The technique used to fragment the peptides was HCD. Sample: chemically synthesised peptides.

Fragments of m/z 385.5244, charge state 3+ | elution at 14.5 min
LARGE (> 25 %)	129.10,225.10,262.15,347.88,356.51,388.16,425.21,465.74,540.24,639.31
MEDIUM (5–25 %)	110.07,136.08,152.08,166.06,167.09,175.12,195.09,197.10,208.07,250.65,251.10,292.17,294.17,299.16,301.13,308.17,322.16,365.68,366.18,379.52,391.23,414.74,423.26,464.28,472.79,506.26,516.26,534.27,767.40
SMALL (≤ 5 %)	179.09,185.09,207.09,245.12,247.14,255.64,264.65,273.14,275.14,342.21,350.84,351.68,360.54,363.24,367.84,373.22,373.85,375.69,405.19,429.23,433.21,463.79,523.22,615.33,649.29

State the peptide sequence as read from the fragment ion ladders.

The precursor ion at m/z 385.5244 carries charge 3+, so its neutral mass is 1153.551 Da.

Series: y; read from: C-terminus; start: water plus a proton (19.018):
y1 175.12: +156.10 = R
y2 262.15: +87.03 = S
y3 425.21: +163.06 = Y
y4 540.24: +115.03 = D
y5 639.31: +99.07 = V
y6 767.40: +128.09 = K
Difference between MH+ and the last y ion: 387.16 = an open gap

From a start of one proton (1.007), the b ions read from the N-terminal end:
b2 225.10: +224.09 = a gap that may be H + S (this step gives no order)
b3 388.16: +163.06 = Y
b4 516.26: +128.10 = K
b5 615.33: +99.07 = V

Combined: [224.09 Da]YKVDYSR. These steps give only the mass of each gap.

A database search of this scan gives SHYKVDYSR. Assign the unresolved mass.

224.09: SH, 224.091 by calculation
Whole peptide: calculated 1153.552 Da, measured 1153.551.

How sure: 99%
What each peak is: 175.12 [y_1+ +R], 262.15 [y_2+ +S], 425.21 [y_3+ +Y], 540.24 [y_4+ +D], 639.31 [y_5+ +V], 767.40 [y_6+ +K], 465.74 [y_7++ +Y], 534.27 [y_8++ +H], 356.51 [y_8+++], 225.10 [b_2+ +SH], 388.16 [b_3+ +Y], 516.26 [b_4+ +K], 615.33 [b_5+ +V], 308.17 [b_5++], 365.68 [b_6++ +D], 245.12 [y_2-NH3+], 523.22 [y_4-NH3+], 375.69 [y_6-NH3++], 207.09 [b_2-H2O+], 299.16 [b_5-H2O++], 197.10 [a_2+], 379.52 [parent-H2O+++], 251.10 [int(YS)], 273.14 [int(HY-CO)], 292.17 [int(YK)], 301.13 [int(HY)], 391.23 [int(YKV)], 429.23 [int(HYK)], 506.26 [int(YKVD)], 110.07 [imm. H], 136.08 [imm. Y]